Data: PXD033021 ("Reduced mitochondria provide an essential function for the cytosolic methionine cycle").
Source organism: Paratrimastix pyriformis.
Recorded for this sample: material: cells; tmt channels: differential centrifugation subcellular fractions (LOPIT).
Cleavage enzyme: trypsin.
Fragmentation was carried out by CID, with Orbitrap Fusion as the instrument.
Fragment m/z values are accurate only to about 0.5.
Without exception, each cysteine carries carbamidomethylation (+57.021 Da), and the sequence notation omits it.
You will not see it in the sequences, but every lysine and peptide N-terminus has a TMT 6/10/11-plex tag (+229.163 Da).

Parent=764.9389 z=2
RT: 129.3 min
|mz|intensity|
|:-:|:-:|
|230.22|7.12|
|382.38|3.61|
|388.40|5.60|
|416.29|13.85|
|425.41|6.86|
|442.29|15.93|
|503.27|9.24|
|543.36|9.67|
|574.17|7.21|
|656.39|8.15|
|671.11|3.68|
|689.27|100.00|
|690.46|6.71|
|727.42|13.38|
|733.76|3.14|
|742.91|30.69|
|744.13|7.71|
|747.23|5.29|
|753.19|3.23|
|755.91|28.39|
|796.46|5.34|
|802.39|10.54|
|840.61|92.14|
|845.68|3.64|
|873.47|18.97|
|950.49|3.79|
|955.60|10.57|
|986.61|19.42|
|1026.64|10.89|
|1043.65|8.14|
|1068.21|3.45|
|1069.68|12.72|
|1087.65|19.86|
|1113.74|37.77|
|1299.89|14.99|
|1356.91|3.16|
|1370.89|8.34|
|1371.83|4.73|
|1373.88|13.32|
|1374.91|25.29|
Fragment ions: 442.29 y4 | 543.36 y5 +T | 656.39 y6 +L | 727.42 y7 +A | 840.61 y8 +L | 955.60 y9 +D | 1026.64 y10 +A | 1113.74 y11 +S | 416.29 b1 +W | 503.27 b2 +S | 689.27 b4 +AD | 802.39 b5 +L | 873.47 b6 +A | 986.61 b7 +L | 1087.65 b8 +T | 425.41 y4-NH3 | 1069.68 b8-H2O | 388.40 a1 | 755.91 p-H2O++ | 690.46 b4 iso1
Best candidate: WSADLALTPLGR
Confidence in the match: 0.99
Runners-up: none in contention
Theoretical neutral mass: 1527.8612 Da; Precursor error: +1.3 ppm; Explained intensity: 73%; Source protein: 3'-5' exonuclease domain-containing protein (PAPYR_2681, A0ABQ8UNW7); Neutral mass: 1527.863 Da; Order taken from the database: P9-R12